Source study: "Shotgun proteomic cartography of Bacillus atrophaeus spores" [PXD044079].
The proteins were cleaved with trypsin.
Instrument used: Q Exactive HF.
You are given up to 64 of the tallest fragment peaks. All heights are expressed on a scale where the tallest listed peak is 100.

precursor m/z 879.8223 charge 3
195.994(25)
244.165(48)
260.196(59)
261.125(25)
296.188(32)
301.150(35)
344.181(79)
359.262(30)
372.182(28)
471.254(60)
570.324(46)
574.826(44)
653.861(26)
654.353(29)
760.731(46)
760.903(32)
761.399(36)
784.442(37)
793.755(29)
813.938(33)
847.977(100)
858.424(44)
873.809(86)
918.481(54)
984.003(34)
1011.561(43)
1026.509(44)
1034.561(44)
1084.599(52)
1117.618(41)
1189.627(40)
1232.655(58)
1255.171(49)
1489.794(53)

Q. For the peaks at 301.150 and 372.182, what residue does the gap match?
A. A gap of 71.032 fits alanine (A), residue mass 71.037.

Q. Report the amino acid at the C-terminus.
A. Lysine (K)

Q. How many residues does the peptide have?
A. Number of residues: 26.

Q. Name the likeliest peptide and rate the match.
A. KGDAVVTIGGLHGTVDSIDESKVVIK [firm]

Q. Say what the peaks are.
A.
y_2: 260.20
b_3: 301.15
y_3: 359.26
b_4: 372.18
b_5: 471.25
b_6: 570.32
b_12++: 574.83
b_14++: 653.86
b_7-NH3: 654.35
b_16++: 760.90
b_16++ isotope: 761.40
b_8: 784.44
y_15++: 813.94
p-H2O+++: 873.81
b_19++: 918.48
b_11: 1011.56
b_21++: 1026.51
y_20++: 1034.56
y_10: 1117.62
b_24++: 1189.63
y_11: 1232.66
y_25++: 1255.17
y_14: 1489.79